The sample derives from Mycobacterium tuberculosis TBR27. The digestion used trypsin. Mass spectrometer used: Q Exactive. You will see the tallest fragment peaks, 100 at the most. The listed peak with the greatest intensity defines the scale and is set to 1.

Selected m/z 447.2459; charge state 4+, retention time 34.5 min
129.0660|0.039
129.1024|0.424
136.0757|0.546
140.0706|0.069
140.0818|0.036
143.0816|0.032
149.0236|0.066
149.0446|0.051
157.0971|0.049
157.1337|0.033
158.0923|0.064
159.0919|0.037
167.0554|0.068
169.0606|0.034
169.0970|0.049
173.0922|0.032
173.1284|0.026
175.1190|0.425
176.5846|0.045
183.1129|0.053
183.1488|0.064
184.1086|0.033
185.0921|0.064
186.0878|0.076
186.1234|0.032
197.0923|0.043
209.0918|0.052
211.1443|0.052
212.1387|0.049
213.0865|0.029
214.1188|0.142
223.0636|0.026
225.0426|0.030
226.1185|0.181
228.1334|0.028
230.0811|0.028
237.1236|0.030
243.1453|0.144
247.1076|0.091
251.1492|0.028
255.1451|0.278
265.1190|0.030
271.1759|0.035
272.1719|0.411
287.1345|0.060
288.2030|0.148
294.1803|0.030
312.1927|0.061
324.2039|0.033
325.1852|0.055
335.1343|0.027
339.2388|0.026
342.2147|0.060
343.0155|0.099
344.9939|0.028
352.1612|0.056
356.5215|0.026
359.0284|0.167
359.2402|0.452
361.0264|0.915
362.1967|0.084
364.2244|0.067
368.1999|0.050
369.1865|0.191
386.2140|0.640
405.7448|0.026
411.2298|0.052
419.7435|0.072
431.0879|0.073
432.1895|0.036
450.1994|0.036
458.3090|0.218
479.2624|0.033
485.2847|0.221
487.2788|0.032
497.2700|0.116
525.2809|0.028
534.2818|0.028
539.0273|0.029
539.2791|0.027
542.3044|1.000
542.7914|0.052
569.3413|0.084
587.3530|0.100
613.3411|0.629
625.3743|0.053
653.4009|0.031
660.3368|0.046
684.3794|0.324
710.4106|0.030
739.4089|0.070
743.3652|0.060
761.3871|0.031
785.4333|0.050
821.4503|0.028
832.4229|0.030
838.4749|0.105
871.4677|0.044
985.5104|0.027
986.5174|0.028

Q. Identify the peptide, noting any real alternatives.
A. VNKPLTGQYTAAGVNPR, 0.99

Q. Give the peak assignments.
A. 175.12 is y(1), 272.17 is y(2), 386.21 is y(3), 485.28 is y(4), 243.15 is y(4)(2+), 542.30 is y(5), 613.34 is y(6), 684.38 is y(7), 785.43 is y(8), 214.12 is b(2), 342.21 is b(3), 653.40 is b(6), 838.47 is b(8), 419.74 is b(8)(2+), 158.09 is y(1)-17, 255.15 is y(2)-17, 368.20 is y(3)-18, 369.19 is y(3)-17, 525.28 is y(5)-17, 197.09 is b(2)-17, 324.20 is b(3)-18, 325.19 is b(3)-17, 821.45 is b(8)-17, 411.23 is b(8)-17(2+), 542.79 is b(10)-18(2+), 186.12 is a(2), 129.07 is int(AG), 129.10 is int(GV-28), 143.08 is int(AA), 157.10 is int(GV), 173.09 is int(TA), 183.15 is int(PL-28), 186.09 is int(GQ), 211.14 is int(PL), 228.13 is int(AGV), 237.12 is int(YT-28), 247.11 is int(YT-18), 265.12 is int(YT), 287.13 is int(TGQ), 294.18 is int(PLT-18), 312.19 is int(PLT), 339.24 is int(KPL), 450.20 is int(TGQY), 497.27 is int(PLTGQ), 660.34 is int(PLTGQY), 136.08 is Y immonium

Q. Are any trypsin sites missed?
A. No missed cleavages.

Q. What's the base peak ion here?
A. m/z 542.3044 is assigned as y(5), that is, the last 5 residues (GVNPR), charge 1+.